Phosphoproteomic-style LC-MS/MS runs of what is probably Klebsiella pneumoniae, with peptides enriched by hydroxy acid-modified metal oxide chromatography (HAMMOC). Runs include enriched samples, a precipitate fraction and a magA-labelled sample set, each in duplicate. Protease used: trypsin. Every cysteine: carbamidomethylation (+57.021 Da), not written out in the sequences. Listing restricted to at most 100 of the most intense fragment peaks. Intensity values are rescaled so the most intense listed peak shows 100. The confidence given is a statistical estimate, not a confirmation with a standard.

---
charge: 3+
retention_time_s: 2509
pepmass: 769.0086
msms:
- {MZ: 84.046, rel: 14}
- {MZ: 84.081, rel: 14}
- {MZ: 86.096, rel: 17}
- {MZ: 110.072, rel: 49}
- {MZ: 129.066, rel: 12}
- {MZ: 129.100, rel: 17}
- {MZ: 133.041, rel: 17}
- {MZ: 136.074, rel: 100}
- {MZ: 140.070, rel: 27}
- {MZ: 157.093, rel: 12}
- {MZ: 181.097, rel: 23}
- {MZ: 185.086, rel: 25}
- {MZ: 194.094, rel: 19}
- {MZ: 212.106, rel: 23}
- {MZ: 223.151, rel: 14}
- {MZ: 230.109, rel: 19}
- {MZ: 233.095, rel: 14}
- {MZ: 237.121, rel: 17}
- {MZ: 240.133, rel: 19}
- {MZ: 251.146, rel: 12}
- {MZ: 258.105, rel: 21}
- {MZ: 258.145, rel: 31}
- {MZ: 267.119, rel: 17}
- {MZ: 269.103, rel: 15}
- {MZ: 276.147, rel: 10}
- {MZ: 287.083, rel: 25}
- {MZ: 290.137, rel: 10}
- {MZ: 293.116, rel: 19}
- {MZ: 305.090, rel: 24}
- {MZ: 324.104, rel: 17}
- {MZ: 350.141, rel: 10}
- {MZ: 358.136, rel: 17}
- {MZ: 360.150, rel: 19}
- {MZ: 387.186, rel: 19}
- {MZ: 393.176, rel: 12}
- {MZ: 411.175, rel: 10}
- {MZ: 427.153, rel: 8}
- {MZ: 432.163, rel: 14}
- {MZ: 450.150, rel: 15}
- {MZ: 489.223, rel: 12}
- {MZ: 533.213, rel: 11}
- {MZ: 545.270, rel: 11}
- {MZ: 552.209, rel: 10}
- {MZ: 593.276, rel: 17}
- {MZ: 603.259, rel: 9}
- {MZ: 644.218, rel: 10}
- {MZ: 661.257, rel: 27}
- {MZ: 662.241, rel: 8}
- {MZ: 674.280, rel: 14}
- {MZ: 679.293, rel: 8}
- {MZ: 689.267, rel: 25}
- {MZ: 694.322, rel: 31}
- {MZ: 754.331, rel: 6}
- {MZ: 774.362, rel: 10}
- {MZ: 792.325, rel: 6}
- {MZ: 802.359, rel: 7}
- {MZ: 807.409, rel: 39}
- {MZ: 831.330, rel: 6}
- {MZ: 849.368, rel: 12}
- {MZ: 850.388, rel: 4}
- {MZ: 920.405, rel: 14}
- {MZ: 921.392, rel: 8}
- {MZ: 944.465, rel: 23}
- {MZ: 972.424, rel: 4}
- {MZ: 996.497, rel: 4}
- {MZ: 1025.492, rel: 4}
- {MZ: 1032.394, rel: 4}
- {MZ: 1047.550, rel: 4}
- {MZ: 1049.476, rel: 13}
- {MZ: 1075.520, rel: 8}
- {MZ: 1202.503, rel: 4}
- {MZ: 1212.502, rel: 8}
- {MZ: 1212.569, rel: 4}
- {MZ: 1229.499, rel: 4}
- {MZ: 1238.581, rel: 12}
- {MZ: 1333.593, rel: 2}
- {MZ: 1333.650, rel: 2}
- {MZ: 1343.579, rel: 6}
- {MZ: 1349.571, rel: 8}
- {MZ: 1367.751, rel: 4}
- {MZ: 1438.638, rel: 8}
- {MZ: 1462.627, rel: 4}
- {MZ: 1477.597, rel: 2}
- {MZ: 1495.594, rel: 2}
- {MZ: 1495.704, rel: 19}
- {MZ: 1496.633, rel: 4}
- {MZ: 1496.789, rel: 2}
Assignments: 276.147 = y2 +EK, 593.276 = y5 +STE, 694.322 = y6 +T, 807.409 = y7 +I, 944.465 = y8 +H, 1075.520 = y9 +M, 1238.581 = y10 +Y, 1438.638 = y12 +AE, 1495.704 = y13 +G, 230.109 = b2 +QT, 393.176 = b3 +Y, 129.100 = y1-H2O, 258.145 = y2-H2O, 387.186 = y3-H2O, 194.094 = y3-H2O 2+, 489.223 = y4-NH3, 1349.571 = y11-H2O, 212.106 = b2-H2O, 792.325 = b7-H2O, 849.368 = b8-H2O, 920.405 = b9-H2O, 921.392 = b9-NH3, 1212.502 = b11-H2O, 1343.579 = b12-H2O, 129.066 = internal GA, 223.151 = internal HI-CO, 251.146 = internal HI, 258.105 = internal GAE, 269.103 = internal MH, 287.083 = internal CGS-H2O, 290.137 = internal TST, 293.116 = internal EY, 305.090 = internal CGS, 324.104 = internal YC, 432.163 = internal YMH, 84.046 = immonium E-H2O, 84.081 = immonium K-NH3, 86.096 = immonium L/I, 110.072 = immonium H, 133.041 = immonium C(cam), 136.074 = immonium Y
Possible sequences: {"QTYCGSIGAEYMHITSTEEK": "99%"}
Precursor mass error: +0.1 ppm
Intensity explained: 62%
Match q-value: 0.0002
Observed mass: 2304.004 Da
Stretches of unproven order: Q1-T2, C4-I7, A9-E10, S16-E18, E19-K20